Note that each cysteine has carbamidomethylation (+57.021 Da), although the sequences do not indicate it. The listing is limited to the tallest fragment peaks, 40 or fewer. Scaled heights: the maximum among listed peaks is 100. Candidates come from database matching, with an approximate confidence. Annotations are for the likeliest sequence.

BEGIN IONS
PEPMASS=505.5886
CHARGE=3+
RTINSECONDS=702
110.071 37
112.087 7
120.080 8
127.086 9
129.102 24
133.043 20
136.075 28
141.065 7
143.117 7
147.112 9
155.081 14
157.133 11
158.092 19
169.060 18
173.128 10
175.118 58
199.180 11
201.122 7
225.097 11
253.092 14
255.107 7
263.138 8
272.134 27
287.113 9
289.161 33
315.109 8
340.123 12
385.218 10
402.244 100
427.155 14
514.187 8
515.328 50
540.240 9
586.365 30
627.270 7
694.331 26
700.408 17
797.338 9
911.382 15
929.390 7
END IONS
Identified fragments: 175.12 = y(1) +R | 289.16 = y(2) +N | 402.24 = y(3) +I | 515.33 = y(4) +L | 586.37 = y(5) +A | 700.41 = y(6) +N | 201.12 = b(2) +IS | 540.24 = b(5) +SHD | 627.27 = b(6) +S | 929.39 = b(9) +STN | 158.09 = y(1)-NH3 | 272.13 = y(2)-NH3 | 385.22 = y(3)-NH3 | 797.34 = b(8)-H2O | 911.38 = b(9)-H2O | 173.13 = a(2) | 225.10 = internal-SH | 253.09 = internal-HD | 340.12 = internal-SHD | 427.16 = internal-SSHD | 110.07 = imm. H | 112.09 = imm. R-NH3
Best hit: ISSHDSSTNALINR, probability 99%
Formula: C61H103N21O24
Calculated mass: 1513.7485 Da
Precursor error: -3.0 ppm
Matched intensity: 68%
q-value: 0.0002
Observed mass: 1513.744 Da
Residues whose order the peaks leave open: I1-S2, S3-D5, S7-T8

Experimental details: Digestion of the proteins employed trypsin. For these measurements the instrument was Q Exactive HF and fragmentation was done by HCD.